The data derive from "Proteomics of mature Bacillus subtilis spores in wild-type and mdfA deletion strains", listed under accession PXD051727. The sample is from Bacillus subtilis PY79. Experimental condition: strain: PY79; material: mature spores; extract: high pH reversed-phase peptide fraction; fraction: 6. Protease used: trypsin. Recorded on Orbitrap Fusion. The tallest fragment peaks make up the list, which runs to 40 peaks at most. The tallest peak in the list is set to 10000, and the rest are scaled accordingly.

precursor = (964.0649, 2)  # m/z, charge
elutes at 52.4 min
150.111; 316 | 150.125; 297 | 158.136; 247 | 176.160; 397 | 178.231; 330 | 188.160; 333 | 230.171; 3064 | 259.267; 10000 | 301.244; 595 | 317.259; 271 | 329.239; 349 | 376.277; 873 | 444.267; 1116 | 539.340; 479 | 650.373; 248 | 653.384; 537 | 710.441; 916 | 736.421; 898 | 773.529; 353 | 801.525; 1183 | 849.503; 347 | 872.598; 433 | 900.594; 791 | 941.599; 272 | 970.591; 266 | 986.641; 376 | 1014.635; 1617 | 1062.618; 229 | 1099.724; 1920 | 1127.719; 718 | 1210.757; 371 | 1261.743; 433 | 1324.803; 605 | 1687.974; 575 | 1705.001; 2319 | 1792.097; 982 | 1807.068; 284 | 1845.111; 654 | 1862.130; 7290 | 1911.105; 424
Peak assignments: [(230.17, "whole tag"), (301.24, "a1"), (329.24, "b1"), (376.28, "y1"), (444.27, "b2"), (539.34, "y2"), (653.38, "y3"), (736.42, "y4-64"), (773.53, "a3"), (801.53, "b3"), (849.50, "y5-64"), (872.60, "a4"), (900.59, "b4"), (986.64, "a5"), (1014.64, "b5"), (1062.62, "y7-64"), (1099.72, "a6"), (1127.72, "b6"), (1210.76, "b7-64"), (1324.80, "b8-64")]
Hits: {"(+229.16)-VDK(+229.16)VNIM(+15.99)NYK(+229.16)": "near certain"}
Molecular formula: C78[13C]12H150N17[15N]3O23S
Precursor mass error: -3.3 ppm
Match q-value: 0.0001
From protein: Large ribosomal subunit protein uL23 (rplW, P42924)
Stretches of unproven order: none